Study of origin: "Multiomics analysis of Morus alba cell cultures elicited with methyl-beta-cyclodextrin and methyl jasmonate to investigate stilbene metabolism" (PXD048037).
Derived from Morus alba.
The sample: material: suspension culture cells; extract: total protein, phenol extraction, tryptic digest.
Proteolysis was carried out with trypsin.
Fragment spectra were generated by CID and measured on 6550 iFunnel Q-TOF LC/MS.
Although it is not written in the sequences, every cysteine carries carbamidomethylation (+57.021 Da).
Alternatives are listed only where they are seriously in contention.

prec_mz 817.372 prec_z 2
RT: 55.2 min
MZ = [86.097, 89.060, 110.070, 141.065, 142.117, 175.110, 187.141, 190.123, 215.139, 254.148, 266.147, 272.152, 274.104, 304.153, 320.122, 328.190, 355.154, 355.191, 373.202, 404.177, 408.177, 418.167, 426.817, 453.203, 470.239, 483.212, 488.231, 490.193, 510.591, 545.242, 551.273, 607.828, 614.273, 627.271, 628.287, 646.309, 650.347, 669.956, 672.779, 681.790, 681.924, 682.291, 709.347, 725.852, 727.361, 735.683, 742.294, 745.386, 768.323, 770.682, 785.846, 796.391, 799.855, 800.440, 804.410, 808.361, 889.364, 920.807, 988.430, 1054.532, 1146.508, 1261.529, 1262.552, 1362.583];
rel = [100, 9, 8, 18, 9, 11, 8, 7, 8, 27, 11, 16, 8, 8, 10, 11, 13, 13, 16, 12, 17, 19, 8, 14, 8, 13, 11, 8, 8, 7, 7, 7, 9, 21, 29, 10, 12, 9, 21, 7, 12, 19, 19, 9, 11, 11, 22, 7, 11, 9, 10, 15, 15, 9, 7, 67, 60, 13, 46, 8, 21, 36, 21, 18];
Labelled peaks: 86.097 Imm-L/I; 141.065 b2-H2O; 215.139 internal TL; 254.148 b3-H2O; 274.104 internal TDG; 355.191 b4-H2O; 373.202 b4; 453.203 y3; 488.231 b5; 545.242 y9^2; 627.271 y5; 628.287 b7-H2O; 646.309 b7; 672.779 y12-H2O^2; 681.790 y12^2; 727.361 b8-H2O; 742.294 y6; 808.361 precursor-H2O^2; 889.364 y7; 988.430 y8; 1146.508 y10; 1261.529 y11; 1362.583 y12
Ranked matches:
1. GTLTDGTVFDSSYDR (99%)
Modified residues: none
Calculated mass: 1632.7267 Da
Share of listed intensity explained: 57%
Cleavages seen: 9 of 14
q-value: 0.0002